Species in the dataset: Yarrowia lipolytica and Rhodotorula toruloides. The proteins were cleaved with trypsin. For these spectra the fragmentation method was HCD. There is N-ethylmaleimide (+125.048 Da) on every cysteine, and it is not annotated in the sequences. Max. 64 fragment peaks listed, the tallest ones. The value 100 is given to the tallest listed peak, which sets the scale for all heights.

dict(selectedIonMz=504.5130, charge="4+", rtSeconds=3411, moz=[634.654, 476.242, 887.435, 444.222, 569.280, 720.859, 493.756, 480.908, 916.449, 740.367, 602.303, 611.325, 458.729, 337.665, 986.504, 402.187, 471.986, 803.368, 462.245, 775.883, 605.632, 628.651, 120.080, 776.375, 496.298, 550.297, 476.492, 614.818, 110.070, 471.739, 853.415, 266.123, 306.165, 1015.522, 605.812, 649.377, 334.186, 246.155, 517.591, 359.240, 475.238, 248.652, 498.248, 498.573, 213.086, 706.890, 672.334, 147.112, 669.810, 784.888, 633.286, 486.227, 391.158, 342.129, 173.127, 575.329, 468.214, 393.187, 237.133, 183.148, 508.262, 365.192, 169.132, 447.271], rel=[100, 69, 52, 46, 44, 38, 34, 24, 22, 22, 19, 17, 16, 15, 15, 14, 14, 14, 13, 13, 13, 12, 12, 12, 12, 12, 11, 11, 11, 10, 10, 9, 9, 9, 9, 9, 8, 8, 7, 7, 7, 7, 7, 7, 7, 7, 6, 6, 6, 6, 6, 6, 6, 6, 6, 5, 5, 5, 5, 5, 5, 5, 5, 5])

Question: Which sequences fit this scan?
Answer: LPVHQPDELVFEDHIAR - 0.99

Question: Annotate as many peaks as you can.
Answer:
110.070	imm. H
120.080	imm. F
183.148	a2
213.086	int. PD
237.133	int. VH
246.155	y2
248.652	y4 2+
266.123	int. HQ
306.165	y5 2+
334.186	int. PVH
342.129	int. PDE
359.240	y3
365.192	int. VHQ
444.222	y7 2+
447.271	b4
458.729	b8 2+
462.245	int. PVHQ
476.242	y16 4+
476.492	y16 4+ M+1
480.908	y12 3+
493.756	y8 2+
496.298	y4
550.297	y9 2+
569.280	y14 3+
575.329	b5
602.303	y15 3+
605.812	y10-H2O 2+
611.325	y5
614.818	y10 2+
634.654	y16 3+
672.334	y11 2+
720.859	y12 2+
740.367	y6
775.883	y13-H2O 2+
776.375	y13-NH3 2+
784.888	y13 2+
853.415	y14 2+
887.435	y7
916.449	b8
986.504	y8